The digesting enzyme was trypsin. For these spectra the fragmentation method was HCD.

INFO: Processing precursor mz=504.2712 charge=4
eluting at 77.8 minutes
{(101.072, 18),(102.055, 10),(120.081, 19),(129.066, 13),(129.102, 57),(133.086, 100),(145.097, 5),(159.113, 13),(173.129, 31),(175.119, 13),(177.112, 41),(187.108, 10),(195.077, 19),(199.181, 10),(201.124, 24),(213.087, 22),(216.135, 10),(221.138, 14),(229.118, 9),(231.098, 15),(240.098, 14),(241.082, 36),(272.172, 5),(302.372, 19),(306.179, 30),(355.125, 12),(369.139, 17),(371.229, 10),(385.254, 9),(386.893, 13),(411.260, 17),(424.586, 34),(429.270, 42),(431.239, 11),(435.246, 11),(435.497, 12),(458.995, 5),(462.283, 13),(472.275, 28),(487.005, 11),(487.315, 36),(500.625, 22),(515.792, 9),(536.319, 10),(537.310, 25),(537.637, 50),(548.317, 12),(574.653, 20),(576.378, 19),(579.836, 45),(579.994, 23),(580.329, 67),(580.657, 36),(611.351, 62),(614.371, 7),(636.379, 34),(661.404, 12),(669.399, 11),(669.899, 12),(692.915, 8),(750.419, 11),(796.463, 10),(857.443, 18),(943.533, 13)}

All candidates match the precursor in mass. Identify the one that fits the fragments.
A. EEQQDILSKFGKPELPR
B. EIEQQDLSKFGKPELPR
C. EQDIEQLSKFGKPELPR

EEQQDILSKFGKPELPR, labeled A. Count the b and y ions that match: 17 for A, 13 for B and 13 for C.

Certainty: 0.99
Peak annotations:
* 175.119 = y1
* 272.172 = y2
* 385.254 = y3
* 611.351 = y5
* 306.179 = y5^2
* 796.463 = y7
* 943.533 = y8
* 472.275 = y8^2
* 536.319 = y9^2
* 579.836 = y10^2
* 386.893 = y10^3
* 636.379 = y11^2
* 424.586 = y11^3
* 692.915 = y12^2
* 462.283 = y12^3
* 750.419 = y13^2
* 500.625 = y13^3
* 241.082 = b2-H2O
* 369.139 = b3-H2O
* 102.055 = a1
* 231.098 = a2
* 101.072 = Q immonium
* 120.081 = F immonium